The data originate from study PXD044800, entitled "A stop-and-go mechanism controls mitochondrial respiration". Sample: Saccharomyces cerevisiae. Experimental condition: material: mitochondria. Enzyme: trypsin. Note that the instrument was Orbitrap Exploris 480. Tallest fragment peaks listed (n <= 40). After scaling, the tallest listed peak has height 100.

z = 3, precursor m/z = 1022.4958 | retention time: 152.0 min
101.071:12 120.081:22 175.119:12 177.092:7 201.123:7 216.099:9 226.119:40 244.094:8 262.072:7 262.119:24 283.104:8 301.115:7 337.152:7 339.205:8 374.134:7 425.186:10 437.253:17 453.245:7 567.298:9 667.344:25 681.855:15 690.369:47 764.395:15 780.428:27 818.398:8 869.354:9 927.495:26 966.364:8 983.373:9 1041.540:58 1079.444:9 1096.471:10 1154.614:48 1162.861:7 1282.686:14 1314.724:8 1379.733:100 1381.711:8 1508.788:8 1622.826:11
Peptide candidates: {"DGQTNW[+3.9949]YNITVFNEPQINFLTEYVR": "85%"}
Theoretical neutral mass: 3064.4567 Da | Share of listed intensity explained: 87% | Bond coverage: 15 of 24 | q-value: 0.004 | Protein: Single-stranded DNA-binding protein RIM1, mitochondrial (RIM1, P32445) | Residues: 55-79 | Residues the ladder does not order: D1-Q3, T4-Y7, T10-F12, T21-E22, Y23-V24
Fragment ions: 1379.733 y11+, 1041.540 y8+, 1154.614 y9+, 690.369 y11++, 226.119 int PQ, 780.428 y6+, 927.495 y7+, 667.344 y5+, 262.119 int FN, 120.081 imm. F, 437.253 y3+, 681.855 y11-NH3++, 1282.686 y10+, 175.119 y1+, 101.071 imm. Q, 1622.826 y13+, 1096.471 b9+, 216.099 int TN, 869.354 b7+, 983.373 b8+, 1079.444 b9-NH3+, 244.094 int NE, 339.205 int PQI, 966.364 b8-NH3+, 283.104 b3-H2O+, 1508.788 y12+, 201.123 int TV, 301.115 b3+, 453.245 int PQIN